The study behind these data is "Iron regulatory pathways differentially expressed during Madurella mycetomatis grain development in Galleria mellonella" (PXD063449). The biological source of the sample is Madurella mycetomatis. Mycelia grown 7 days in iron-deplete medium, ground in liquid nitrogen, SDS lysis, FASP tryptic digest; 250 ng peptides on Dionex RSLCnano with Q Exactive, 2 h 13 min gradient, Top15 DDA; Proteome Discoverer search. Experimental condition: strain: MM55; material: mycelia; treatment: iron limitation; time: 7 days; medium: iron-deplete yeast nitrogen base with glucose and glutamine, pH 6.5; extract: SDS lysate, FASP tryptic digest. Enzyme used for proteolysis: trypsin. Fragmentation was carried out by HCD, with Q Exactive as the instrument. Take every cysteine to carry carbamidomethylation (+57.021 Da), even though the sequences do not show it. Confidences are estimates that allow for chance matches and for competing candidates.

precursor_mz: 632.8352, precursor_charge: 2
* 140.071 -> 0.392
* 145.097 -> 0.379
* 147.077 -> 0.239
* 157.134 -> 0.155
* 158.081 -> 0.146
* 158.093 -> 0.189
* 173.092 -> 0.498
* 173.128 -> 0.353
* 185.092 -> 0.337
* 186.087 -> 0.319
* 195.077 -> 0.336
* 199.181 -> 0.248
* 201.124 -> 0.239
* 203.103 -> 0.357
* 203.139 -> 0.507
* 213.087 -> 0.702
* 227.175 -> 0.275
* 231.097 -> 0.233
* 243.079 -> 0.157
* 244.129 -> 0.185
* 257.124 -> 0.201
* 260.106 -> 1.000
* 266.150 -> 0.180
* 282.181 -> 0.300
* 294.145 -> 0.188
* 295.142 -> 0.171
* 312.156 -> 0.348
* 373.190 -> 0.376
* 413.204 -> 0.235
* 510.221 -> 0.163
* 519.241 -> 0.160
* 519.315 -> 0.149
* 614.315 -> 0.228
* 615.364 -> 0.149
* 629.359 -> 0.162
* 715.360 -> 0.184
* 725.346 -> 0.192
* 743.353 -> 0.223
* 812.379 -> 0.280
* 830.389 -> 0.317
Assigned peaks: a2 (203.103); y2 (203.139); b2-H2O (213.087); b2 (231.097); b3-H2O (312.156); b4-H2O (413.204); b7-H2O (743.353); b8-H2O (830.389)
Possible peptides:
1. ETVTDKSSITAL: tentative, 60%
2. none of these: tentative, 40%